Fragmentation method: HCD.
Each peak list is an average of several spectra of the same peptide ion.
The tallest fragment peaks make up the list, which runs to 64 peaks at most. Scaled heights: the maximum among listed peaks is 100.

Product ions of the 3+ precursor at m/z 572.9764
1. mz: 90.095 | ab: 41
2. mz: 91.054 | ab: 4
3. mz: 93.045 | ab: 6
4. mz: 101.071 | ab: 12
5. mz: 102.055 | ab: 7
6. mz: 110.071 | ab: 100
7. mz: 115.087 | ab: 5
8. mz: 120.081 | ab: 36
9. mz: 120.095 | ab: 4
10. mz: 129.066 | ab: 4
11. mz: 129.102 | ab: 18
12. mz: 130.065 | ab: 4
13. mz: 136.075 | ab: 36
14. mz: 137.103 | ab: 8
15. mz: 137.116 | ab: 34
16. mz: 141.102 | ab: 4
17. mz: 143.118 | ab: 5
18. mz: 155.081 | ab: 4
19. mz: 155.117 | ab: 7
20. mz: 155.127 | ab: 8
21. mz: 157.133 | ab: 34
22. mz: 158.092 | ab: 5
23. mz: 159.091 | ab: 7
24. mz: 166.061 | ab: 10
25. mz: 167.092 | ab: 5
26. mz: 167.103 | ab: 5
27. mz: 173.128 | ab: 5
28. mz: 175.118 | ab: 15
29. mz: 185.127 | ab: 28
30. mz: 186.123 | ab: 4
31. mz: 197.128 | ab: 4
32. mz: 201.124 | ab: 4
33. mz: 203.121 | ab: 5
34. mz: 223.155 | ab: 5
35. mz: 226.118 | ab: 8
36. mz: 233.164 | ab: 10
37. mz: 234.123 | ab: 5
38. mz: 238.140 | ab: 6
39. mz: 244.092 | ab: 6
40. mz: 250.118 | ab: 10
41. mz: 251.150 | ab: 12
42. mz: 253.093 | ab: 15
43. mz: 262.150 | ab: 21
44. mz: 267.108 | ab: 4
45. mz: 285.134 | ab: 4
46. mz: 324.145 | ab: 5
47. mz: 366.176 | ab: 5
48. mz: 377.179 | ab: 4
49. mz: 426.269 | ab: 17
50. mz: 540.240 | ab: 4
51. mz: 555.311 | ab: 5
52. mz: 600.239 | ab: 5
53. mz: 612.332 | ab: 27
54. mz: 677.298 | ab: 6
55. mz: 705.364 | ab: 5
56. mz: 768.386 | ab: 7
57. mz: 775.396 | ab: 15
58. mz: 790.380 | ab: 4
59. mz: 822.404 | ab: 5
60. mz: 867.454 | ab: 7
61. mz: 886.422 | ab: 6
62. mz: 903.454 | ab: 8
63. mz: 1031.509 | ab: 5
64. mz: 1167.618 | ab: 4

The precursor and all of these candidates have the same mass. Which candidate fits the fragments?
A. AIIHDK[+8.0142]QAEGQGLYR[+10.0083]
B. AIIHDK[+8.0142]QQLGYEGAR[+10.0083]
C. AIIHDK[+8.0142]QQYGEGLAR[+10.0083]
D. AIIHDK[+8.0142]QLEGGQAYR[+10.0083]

AIIHDK[+8.0142]QQYGEGLAR[+10.0083], option C.

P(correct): 0.99
Assignments: immonium H (110.071); immonium Y (136.075); a_2 (157.133); b_2 (185.127); y_6 (612.332); y_4 (426.269); y_7 (775.396); immonium Q (101.071); y_8 (903.454); immonium E (102.055); int. GEG (244.092); y_8-NH3 (886.422); y_9 (1031.509); int. IHD (366.176); y_5 (555.311); y_10 (1167.618)